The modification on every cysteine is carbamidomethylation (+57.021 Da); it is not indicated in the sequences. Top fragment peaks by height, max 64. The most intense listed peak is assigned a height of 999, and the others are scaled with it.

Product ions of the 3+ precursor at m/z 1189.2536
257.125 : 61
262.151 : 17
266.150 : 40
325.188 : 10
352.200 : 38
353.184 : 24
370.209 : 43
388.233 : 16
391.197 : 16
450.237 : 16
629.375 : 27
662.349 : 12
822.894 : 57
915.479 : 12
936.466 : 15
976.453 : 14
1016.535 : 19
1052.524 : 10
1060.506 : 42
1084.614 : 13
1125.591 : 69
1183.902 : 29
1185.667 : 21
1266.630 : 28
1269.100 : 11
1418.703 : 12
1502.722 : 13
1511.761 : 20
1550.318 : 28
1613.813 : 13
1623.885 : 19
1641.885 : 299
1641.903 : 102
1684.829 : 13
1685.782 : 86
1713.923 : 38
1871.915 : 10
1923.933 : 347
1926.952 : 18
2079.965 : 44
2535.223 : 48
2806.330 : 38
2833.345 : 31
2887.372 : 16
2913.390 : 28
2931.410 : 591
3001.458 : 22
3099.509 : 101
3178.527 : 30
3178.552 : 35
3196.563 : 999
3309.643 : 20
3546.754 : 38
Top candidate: QQLPPAPPTTPSVTAPPAEPQVGEDAETPRDESR
Assignment confidence: 90%
Could also be: none in contention
Mods: none | Formula: C152H241N43O56 | Calculated mass: 3564.7332 Da | Explained intensity: 61% | Source protein: Signal recognition particle receptor FtsY (ftsY, A0ABY3YXN3) | Neutral mass: 3564.739 Da
Labelled peaks:
257.125 : 61 "b2"
262.151 : 17 "y2"
266.150 : 40 "int(PPA)"
325.188 : 10 "int(PQV)"
352.200 : 38 "b3-18"
353.184 : 24 "b3-17"
370.209 : 43 "b3"
388.233 : 16 "?"
391.197 : 16 "y3"
450.237 : 16 "b4-17"
629.375 : 27 "?"
662.349 : 12 "?"
822.894 : 57 "?"
915.479 : 12 "?"
936.466 : 15 "?"
976.453 : 14 "?"
1016.535 : 19 "?"
1052.524 : 10 "?"
1060.506 : 42 "y9"
1084.614 : 13 "?"
1125.591 : 69 "?"
1183.902 : 29 "?"
1185.667 : 21 "?"
1266.630 : 28 "?"
1269.100 : 11 "?"
1418.703 : 12 "?"
1502.722 : 13 "?"
1511.761 : 20 "?"
1550.318 : 28 "?"
1613.813 : 13 "?"
1623.885 : 19 "?"
1641.885 : 299 "?"
1641.903 : 102 "?"
1684.829 : 13 "?"
1685.782 : 86 "y15"
1713.923 : 38 "?"
1871.915 : 10 "?"
1923.933 : 347 "?"
1926.952 : 18 "?"
2079.965 : 44 "y19"
2535.223 : 48 "y24"
2806.330 : 38 "?"
2833.345 : 31 "?"
2887.372 : 16 "?"
2913.390 : 28 "y28-18"
2931.410 : 591 "y28"
3001.458 : 22 "?"
3099.509 : 101 "y30"
3178.527 : 30 "y31-18"
3178.552 : 35 "?"
3196.563 : 999 "y31"
3309.643 : 20 "y32"
3546.754 : 38 "?"

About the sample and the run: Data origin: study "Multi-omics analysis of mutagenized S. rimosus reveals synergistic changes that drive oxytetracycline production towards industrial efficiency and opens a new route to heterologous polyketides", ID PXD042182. This one is from Streptomyces rimosus subsp. rimosus. Sample details: material: cells. Proteins were subjected to digestion with trypsin. Measured on Q Exactive HF. Charge deconvolution was applied to those fragments whose charge was readable.